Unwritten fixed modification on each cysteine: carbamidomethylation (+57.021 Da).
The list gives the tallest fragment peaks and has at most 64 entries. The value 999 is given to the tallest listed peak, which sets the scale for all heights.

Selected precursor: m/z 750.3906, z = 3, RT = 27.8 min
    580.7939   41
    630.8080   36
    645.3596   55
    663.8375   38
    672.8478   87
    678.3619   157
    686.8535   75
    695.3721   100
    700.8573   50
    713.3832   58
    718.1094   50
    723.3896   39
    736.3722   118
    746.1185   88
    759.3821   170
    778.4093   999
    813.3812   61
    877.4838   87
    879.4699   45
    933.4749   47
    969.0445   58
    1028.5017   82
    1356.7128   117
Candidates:
  KSEM(ox)PAVKNEELVPGATFTGK (60%)
Neutral mass: 2248.150 Da
Fragment ions:
y8	778.41
y9	877.48
y17++	879.47
b7	759.38
b12++	686.85
b13++	736.37
y13-H2O++	672.85
b7-CH4SO	695.37

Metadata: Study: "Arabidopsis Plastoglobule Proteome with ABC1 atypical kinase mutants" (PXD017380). The biological source of the sample is Arabidopsis thaliana. Experimental condition: strain: Col-0; time: 2.5 weeks growth; medium: soil, 16 hour photoperiod. Proteolysis: trypsin. The instrument was Q Exactive.